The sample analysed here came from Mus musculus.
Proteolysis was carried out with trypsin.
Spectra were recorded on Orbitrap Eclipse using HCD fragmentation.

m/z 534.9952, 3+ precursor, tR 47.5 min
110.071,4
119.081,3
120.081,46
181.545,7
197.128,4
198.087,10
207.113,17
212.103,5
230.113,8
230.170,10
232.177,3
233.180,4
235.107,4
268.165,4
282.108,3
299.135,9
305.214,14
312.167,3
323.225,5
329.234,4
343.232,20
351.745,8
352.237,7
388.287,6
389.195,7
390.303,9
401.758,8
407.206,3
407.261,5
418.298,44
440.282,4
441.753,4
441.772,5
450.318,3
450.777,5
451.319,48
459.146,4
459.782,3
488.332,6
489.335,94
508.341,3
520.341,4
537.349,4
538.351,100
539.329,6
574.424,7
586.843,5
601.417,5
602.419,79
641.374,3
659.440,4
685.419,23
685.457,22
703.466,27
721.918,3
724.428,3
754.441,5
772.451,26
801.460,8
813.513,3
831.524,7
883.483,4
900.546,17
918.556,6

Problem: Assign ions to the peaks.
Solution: 120.081 -> Imm-F | 207.113 -> internal SF-CO | 212.103 -> internal TQ-H2O | 230.113 -> internal TQ | 235.107 -> internal SF | 305.214 -> whole tag | 390.303 -> a1 | 418.298 -> b1 | 441.753 -> y5-H2O²⁺ | 451.319 -> y1 | 489.335 -> b2 | 520.341 -> y2-H2O | 538.351 -> y2 | 574.424 -> a3 | 602.419 -> b3 | 685.419 -> y3 | 685.457 -> b4-H2O | 703.466 -> b4 | 754.441 -> y4-H2O | 772.451 -> y4 | 813.513 -> b5-H2O | 831.524 -> b5 | 883.483 -> y5-NH3 | 900.546 -> b6-H2O | 918.556 -> b6

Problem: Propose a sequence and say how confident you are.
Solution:
1) (+304.21)-IALTQSFSK(+304.21)	0.99

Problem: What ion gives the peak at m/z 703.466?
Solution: Identity of m/z 703.466: b4 - the first 4 residues (IALT), charge 1+.

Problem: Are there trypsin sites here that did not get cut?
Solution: None.